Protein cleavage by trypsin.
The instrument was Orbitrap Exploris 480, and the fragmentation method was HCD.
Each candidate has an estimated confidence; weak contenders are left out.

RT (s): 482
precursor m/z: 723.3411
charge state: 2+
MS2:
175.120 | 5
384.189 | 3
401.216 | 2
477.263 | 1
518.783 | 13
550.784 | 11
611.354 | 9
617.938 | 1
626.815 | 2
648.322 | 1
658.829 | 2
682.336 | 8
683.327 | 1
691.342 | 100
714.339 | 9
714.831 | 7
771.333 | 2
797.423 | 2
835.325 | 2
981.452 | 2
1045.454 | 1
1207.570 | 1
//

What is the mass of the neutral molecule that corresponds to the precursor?
Result 1444.668 Da; calc: (m/z − 1.00728) × 2.

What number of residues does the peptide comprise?
Peptide length = 12 residues.

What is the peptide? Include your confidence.
ETDM(+15.99)RGEPLPER (0.99)

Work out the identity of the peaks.
691.34 -> prec-CH4SO++; 518.78 -> y9-CH4SO++; 550.78 -> y9++; 714.34 -> prec-H2O++; 611.35 -> y5; 714.83 -> prec-NH3++; 175.12 -> y1; 384.19 -> y3-NH3; 797.42 -> y7; 835.33 -> b7; 658.83 -> y11++; 401.22 -> y3; 771.33 -> b7-CH4SO; 1045.45 -> b9; 1207.57 -> b11-CH4SO; 477.26 -> y8++